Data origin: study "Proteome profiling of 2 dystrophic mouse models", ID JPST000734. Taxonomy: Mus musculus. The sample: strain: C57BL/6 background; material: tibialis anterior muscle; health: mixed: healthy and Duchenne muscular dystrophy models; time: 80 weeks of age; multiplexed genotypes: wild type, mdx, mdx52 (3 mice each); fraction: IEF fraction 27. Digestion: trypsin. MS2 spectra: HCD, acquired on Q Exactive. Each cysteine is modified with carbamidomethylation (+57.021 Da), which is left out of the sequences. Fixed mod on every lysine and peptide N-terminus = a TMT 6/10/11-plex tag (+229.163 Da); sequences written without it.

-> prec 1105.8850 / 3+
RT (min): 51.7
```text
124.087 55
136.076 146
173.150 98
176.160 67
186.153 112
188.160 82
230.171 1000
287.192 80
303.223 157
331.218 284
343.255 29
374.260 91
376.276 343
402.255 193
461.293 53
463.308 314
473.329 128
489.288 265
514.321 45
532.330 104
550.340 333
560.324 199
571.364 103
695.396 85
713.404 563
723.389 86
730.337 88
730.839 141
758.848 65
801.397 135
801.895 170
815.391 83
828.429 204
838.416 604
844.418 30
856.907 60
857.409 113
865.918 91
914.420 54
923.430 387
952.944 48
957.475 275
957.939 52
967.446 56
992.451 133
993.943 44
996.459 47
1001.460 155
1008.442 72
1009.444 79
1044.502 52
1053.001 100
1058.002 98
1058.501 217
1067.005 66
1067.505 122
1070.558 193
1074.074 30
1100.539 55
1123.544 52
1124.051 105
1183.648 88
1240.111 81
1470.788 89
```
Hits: no peptide assigned